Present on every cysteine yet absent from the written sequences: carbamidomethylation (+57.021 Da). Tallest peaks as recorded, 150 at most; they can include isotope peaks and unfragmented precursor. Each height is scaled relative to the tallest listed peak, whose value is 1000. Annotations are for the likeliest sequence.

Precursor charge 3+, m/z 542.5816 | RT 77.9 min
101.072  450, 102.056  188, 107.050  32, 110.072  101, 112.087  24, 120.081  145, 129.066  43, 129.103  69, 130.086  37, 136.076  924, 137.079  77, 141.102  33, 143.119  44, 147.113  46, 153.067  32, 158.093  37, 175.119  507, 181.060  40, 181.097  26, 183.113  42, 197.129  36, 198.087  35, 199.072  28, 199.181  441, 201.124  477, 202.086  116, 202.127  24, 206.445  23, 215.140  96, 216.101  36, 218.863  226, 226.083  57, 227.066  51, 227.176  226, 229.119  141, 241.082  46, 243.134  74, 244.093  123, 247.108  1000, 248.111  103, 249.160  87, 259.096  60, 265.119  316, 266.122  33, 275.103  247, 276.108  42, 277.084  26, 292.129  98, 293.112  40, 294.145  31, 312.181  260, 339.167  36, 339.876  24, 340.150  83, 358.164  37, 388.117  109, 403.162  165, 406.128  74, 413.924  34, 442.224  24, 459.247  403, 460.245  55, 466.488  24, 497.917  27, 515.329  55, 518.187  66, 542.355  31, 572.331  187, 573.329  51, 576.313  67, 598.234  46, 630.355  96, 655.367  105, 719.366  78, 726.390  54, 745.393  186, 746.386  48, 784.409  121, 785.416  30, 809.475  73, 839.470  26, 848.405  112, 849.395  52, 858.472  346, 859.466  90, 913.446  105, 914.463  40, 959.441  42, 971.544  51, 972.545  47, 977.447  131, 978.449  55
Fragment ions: 136.076 = imm(Y), 175.119 = y1, 101.072 = imm(Q), 459.247 = y3, 265.119 = a2, 312.181 = y2, 275.103 = b2-H2O, 102.056 = a1, 572.331 = y4, 403.162 = b3-H2O, 120.081 = imm(F), 977.447 = y7, 784.409 = y6-CH4SO, 848.405 = y6, 388.117 = internal EEM(+15.99)-H2O, 655.367 = y5-CH4SO, 110.072 = imm(H), 340.150 = internal DIE-H2O, 719.366 = y5, 137.079 = imm(Y) iso1, 406.128 = internal EEM(+15.99), 518.187 = b4-H2O, 978.449 = y7 iso1, 959.441 = y7-H2O, 276.108 = b2-H2O iso1, 293.112 = b2, 358.164 = internal DIE, 158.093 = y1-NH3, 266.122 = a2 iso1, 785.416 = y6-CH4SO iso1, 112.087 = imm(R-NH3), 442.224 = y3-NH3
Peptide call: EYQDIEEM(+15.99)IFHR
Posterior probability: 99%
Modifications: oxidation on M8
Chemical formula: C71H104N18O24S
Calculated monoisotopic mass: 1624.7192 Da
Precursor mass error: +2.3 ppm
Bonds covered: 8 of 11
Taxon: Mus musculus
Precursor neutral mass: 1624.723 Da

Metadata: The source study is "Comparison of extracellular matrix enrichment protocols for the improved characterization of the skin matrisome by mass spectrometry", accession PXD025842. The analysed material came from Mus musculus. Skin fractionated by sequential buffers; 10 µg soluble protein or 5 mg pellet reduced, alkylated, PNGase-F deglycosylated, Lys-C/trypsin digested, C18 desalted; LC-MS/MS on Q Exactive HF. Peptides were produced with trypsin as the protease. Tandem mass spectra were obtained on Q Exactive HF.